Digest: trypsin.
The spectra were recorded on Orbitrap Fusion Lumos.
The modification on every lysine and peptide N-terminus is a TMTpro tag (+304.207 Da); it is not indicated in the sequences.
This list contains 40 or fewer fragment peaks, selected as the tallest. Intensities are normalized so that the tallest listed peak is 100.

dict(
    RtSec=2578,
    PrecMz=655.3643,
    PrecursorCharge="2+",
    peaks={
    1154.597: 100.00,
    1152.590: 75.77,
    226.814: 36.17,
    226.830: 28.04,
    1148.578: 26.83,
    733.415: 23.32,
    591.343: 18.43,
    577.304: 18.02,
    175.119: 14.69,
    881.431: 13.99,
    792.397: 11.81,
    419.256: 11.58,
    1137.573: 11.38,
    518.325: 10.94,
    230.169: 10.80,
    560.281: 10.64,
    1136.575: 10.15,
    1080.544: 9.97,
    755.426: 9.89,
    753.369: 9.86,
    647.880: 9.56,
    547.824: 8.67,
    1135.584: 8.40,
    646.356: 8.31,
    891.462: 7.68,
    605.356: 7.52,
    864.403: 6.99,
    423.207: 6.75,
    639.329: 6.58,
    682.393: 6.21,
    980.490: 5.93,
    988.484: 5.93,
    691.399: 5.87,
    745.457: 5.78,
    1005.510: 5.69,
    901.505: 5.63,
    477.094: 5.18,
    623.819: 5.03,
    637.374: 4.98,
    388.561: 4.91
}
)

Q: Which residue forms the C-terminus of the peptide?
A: Arginine (R).

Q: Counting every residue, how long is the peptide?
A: 9 residues long.

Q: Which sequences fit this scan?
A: NVSQPAFSR (confident)

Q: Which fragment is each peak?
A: 733.415 = b4; 577.304 = y5; 175.119 = y1; 792.397 = y7; 419.256 = b1; 518.325 = b2; 560.281 = y5-NH3; 646.356 = p-H2O 2+; 891.462 = y8; 605.356 = b3; 901.505 = b6

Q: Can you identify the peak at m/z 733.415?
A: At m/z 733.415 the ion is b4, which denotes the first 4 residues (NVSQ), charge 1+.

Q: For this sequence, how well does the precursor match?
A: Taking 655.3628 as the calculated m/z, the error equals +2.3 ppm.

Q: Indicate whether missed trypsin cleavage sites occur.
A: The peptide contains none.

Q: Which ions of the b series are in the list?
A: b1, b2, b3, b4 and b6.